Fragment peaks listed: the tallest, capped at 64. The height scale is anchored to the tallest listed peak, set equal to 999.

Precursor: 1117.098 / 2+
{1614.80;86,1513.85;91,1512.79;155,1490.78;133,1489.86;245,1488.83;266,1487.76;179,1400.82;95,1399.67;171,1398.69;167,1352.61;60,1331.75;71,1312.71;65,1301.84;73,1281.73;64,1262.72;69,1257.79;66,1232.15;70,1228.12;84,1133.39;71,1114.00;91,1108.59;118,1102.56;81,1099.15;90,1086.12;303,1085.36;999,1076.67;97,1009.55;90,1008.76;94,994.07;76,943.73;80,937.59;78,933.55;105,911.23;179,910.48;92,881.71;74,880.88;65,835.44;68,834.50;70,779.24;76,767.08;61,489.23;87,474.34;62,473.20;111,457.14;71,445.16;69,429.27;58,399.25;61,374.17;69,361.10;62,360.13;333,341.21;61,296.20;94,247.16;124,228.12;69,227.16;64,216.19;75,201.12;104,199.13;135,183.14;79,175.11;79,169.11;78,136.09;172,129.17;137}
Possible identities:
- VM[+15.9949]LLFTNPTDVERLVEGGVK (50%)
- VM[+15.9949]LLFTNPTDVERIVEGGVK (50%)
Neutral mass: 2232.181 Da
Assignments (first sequence): 1085.36 = y10 | 360.13 = y4 or b3 | 1399.67 = y13 iso1 | 1398.69 = y13 | 1512.79 = y14 | 247.16 = b2 | 473.20 = b4 | 1513.85 = y14 iso1 | 489.23 = y5 | 994.07 = y18²⁺ | 445.16 = a4 | 228.12 = y2-H2O | 880.88 = y16²⁺

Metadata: Proteolysis: trypsin. Tandem mass spectra were obtained on Orbitrap Fusion by means of HCD fragmentation. Fragment masses are of low resolution, good to about 0.5 m/z.